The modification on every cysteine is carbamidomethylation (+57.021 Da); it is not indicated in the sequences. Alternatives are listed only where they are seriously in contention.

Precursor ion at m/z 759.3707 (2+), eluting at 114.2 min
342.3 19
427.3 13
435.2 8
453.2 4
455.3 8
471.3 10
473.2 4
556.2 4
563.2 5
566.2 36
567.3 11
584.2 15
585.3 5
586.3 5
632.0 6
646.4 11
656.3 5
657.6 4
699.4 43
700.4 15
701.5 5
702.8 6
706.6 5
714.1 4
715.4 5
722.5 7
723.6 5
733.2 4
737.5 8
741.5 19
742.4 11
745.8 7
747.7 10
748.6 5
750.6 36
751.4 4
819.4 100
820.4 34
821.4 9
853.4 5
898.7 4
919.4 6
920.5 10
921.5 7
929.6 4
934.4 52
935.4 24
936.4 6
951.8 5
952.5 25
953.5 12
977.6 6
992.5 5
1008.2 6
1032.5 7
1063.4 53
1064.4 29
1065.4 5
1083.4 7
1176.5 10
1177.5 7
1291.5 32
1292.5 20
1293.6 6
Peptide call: ILDIEDPGVMMER
How sure: 0.99
Modified residues: none
Mass error: +0.2 ppm
Explained intensity: 74%
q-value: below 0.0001
Measured neutral mass: 1516.727 Da
Ions assigned:
m/z 342.3: b3
m/z 427.3: a4
m/z 435.2: y3
m/z 455.3: b4
m/z 556.2: a5
m/z 566.2: y4
m/z 567.3: y4 isotope
m/z 584.2: b5
m/z 585.3: b5 isotope
m/z 646.4: y11^2
m/z 699.4: b6
m/z 700.4: b6 isotope
m/z 722.5: y6
m/z 750.6: p-H2O^2
m/z 819.4: y7
m/z 820.4: y7 isotope
m/z 853.4: b8
m/z 934.4: y8
m/z 935.4: y8 isotope
m/z 952.5: b9
m/z 953.5: b9 isotope
m/z 1063.4: y9
m/z 1064.4: y9 isotope
m/z 1083.4: b10
m/z 1176.5: y10
m/z 1177.5: y10 isotope
m/z 1291.5: y11
m/z 1292.5: y11 isotope

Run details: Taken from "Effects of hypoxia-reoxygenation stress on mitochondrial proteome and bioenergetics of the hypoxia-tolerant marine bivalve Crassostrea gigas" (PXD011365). The sample was sourced from Magallana gigas. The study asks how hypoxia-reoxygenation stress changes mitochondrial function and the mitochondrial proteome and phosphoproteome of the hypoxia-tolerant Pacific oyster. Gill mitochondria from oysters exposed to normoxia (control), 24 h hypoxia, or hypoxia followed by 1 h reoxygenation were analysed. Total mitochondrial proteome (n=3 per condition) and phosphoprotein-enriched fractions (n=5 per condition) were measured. The sample: material: gill mitochondria; extract: phosphoprotein-enriched mitochondrial proteins. Cleavage enzyme: trypsin. Acquired with CID fragmentation. The fragment scans are low resolution (about ±0.5 m/z).